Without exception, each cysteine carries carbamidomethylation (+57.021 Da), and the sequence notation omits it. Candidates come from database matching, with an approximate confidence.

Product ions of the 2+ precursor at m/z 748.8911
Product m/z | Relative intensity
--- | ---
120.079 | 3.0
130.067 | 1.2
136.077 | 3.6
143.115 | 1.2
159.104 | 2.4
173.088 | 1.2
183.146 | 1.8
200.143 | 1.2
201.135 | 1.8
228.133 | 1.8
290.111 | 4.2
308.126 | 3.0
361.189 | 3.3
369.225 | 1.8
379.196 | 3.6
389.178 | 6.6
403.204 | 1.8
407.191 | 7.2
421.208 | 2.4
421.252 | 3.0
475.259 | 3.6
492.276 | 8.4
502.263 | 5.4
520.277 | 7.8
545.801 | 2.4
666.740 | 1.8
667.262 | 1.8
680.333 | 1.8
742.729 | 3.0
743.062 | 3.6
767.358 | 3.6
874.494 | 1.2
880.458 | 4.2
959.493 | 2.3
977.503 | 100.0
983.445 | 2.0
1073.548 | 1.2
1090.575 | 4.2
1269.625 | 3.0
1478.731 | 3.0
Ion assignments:
120.079,imm. F
136.077,imm. Y
290.111,b_3-H2O
308.126,b_3
379.196,a_4
389.178,b_4-H2O
407.191,b_4
421.252,y_3
502.263,b_5-H2O
520.277,b_5
545.801,y_10++
680.333,y_6
767.358,y_7
880.458,y_8
959.493,y_9-H2O
977.503,y_9
1073.548,y_10-NH3
1090.575,y_10
Best hit: YGSVIPISGSDFVR
Reliability: 99%
PTMs: none
Chemical formula: C68H105N17O21
Calculated mass: 1495.7671 Da
Backbone bonds with an ion: 7 of 13
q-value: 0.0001
Residues whose order the peaks leave open: Y1-S3, G9-D11, F12-R14

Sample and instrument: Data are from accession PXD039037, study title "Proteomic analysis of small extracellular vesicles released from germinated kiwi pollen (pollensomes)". The biological source of the sample is Actinidia chinensis. Recorded for this sample: material: extracellular vesicles from pollen; treatment: germinated pollen; medium: germination medium (10% sucrose, boric acid, calcium nitrate). Digestion: trypsin. The mass spectrometer used for acquisition was TripleTOF 6600.